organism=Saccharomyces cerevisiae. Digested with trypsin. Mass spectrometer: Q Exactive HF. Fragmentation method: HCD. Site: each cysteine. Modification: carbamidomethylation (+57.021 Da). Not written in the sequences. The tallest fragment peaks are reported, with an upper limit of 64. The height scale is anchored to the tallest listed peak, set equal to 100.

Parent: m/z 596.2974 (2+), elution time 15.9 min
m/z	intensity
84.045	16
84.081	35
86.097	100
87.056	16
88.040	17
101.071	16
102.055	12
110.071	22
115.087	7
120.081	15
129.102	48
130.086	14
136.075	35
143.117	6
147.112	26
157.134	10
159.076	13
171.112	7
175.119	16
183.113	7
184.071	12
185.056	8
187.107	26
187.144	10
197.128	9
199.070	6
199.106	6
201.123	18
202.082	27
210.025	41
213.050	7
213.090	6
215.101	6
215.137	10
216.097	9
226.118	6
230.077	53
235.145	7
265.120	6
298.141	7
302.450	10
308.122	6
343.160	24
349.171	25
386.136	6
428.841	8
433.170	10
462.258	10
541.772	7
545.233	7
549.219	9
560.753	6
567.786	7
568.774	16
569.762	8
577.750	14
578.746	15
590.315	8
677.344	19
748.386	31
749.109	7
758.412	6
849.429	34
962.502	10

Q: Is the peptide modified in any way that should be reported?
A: No modifications to list.

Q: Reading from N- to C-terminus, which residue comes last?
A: Lysine [K].

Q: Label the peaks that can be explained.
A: 84.045 Imm-Q-NH3, 84.081 Imm-K-NH3, 86.097 Imm-L/I, 87.056 a1, 88.040 Imm-D, 101.071 Imm-Q, 129.102 y1-H2O, 130.086 y1-NH3, 147.112 y1, 202.082 a2, 213.050 b2-NH3, 230.077 b2, 343.160 b3, 349.171 y3, 462.258 y4, 590.315 y5, 677.344 y6, 748.386 y7, 849.429 y8, 962.502 y9

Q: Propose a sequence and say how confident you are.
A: {"NDLTASQLSDK": "very high"}

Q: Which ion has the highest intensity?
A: The ion Imm-L/I accounts for m/z 86.097: the immonium ion of leucine or isoleucine.

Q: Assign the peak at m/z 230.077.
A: The ion observed at m/z 230.077 is b2. It represents the first 2 residues (ND), charge 1+.